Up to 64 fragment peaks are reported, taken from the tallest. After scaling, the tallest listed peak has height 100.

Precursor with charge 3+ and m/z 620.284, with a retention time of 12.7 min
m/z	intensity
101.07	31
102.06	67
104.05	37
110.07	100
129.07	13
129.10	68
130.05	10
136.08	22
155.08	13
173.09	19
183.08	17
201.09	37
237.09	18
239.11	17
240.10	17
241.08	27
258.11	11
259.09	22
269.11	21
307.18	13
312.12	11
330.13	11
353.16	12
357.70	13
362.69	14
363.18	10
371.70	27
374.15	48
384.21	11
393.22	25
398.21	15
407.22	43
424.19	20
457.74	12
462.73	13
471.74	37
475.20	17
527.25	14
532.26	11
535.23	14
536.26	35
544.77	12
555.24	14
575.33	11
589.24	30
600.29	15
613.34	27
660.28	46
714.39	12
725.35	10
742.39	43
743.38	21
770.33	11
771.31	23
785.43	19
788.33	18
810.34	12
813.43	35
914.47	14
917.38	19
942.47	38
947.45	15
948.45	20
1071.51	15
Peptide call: KRQAEEAEEQANTHMS, confident
Modifications: none; Chemical formula: C73H119N25O30S; Monoisotopic mass: 1857.8275 Da; Stretches of unproven order: K1-E5, M15-S16
Interpreted peaks: y_2 at 237.09, y_3 at 374.15, y_4 at 475.20, y_5 at 589.24, y_6 at 660.28, y_7 at 788.33, y_8 at 917.38, b_5 at 613.34, b_5++ at 307.18, b_6 at 742.39, b_6++ at 371.70, b_7 at 813.43, b_7++ at 407.22, b_8 at 942.47, b_8++ at 471.74, b_9 at 1071.51, b_9++ at 536.26, b_10++ at 600.29, y_7-H2O at 770.33, y_7-NH3 at 771.31, b_6-NH3 at 725.35, b_6-H2O++ at 362.69, b_6-NH3++ at 363.18, b_7-H2O++ at 398.21, b_8-H2O++ at 462.73, b_9-H2O++ at 527.25, a_6 at 714.39, a_7 at 785.43, a_8 at 914.47, AE-CO internal at 173.09, AE-H2O internal at 183.08, AE internal at 201.09, TH internal at 239.11, EQ-H2O internal at 240.10, EE-H2O internal at 241.08, EQ internal at 258.11, EE internal at 259.09, HM internal at 269.11, AEE-H2O internal at 312.12, AEE internal at 330.13, NTH internal at 353.16, ANTH internal at 424.19, Q immonium at 101.07, E immonium at 102.06, M immonium at 104.05, H immonium at 110.07

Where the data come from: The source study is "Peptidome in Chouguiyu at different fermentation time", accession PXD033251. This sample is of Siniperca chuatsi origin. Experimental condition: material: fermented fish (Chouguiyu); treatment: spontaneous fermentation; time: 8 days fermentation; extract: peptide extract (0.01 M HCl, ethanol deproteinised). Take into account that no protease digestion was applied to these peptides. Spectra were recorded on Q Exactive HF using HCD fragmentation.